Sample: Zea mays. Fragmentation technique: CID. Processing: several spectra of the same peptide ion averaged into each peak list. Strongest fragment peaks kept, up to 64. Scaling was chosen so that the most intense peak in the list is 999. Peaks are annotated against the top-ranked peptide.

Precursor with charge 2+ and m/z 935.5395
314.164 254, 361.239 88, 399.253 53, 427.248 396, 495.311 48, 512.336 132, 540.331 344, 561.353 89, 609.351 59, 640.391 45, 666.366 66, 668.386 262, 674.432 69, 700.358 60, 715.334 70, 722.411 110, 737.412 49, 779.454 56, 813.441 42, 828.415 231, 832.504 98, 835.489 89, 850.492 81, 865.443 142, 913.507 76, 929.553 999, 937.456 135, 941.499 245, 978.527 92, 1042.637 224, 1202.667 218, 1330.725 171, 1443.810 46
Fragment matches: 361.24 is y3 +TIK, 561.35 is y5 +TV, 674.43 is y6 +L, 832.50 is y8 +GT, 929.55 is y9 +P, 1042.64 is y10 +L, 1202.67 is y11 +C(+57.02), 1330.73 is y12 +Q, 1443.81 is y13 +L, 722.41 is y13++, 835.49 is y15++ +LL, 314.16 is b3 +AEL, 427.25 is b4 +L, 540.33 is b5 +L, 668.39 is b6 +Q, 828.42 is b7 +C(+57.02), 941.50 is b8 +L, 399.25 is a4, 512.34 is a5, 640.39 is a6, 913.51 is a8
Hits:
1. AELLLQC(+57.02)LPGTLTVTIK, probability 99%
Mods: carbamidomethylation on C7
Molecular formula: C84H148N20O25S
Calculated mass: 1869.0645 Da
Bond coverage: 11 of 16
Residues the ladder does not order: A1-E2, G10-T11, T13-V14, T15-K17